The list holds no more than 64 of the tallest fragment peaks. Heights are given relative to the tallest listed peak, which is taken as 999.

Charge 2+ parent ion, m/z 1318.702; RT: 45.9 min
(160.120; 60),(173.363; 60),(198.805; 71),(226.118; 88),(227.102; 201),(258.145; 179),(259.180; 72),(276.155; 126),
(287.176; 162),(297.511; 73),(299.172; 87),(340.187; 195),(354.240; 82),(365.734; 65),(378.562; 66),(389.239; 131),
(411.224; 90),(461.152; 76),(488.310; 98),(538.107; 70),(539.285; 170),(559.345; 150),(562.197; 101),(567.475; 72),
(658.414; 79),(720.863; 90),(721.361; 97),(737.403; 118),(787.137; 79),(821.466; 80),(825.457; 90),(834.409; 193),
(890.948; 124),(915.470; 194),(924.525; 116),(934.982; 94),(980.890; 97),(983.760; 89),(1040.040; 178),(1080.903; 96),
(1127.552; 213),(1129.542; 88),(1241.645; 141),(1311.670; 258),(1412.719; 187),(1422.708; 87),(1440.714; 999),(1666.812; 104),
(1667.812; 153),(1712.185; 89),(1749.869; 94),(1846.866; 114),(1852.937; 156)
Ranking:
#1 [Delta:H(2)C(2)]-IFTEQNRPDLAEPELAQVAVIEK (medium)
Measured neutral mass: 2635.389 Da
Peak assignments: 227.102 internal EP, 258.145 y2-H2O, 259.180 a2, 276.155 y2, 287.176 b2, 299.172 internal AQV, 340.187 internal PEL, 389.239 y3, 411.224 internal LAEP, 488.310 y4, 539.285 internal PELAQ, 559.345 y5, 658.414 y6, 720.863 b12²⁺, 721.361 b12²⁺ 13C, 915.470 b7, 1127.552 b9, 1311.670 b11, 1412.719 a12, 1422.708 b12-H2O, 1440.714 b12, 1666.812 b14, 1667.812 b14 13C

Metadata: The specimen is from Flavobacterium johnsoniae UW101. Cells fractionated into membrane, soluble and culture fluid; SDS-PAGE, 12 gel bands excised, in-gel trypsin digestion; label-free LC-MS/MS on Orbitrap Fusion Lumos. Sample conditions: strain: UW101; extract: SDS-PAGE gel bands, trypsin digest. Protein digestion was performed with trypsin. Source instrument: Orbitrap Fusion Lumos.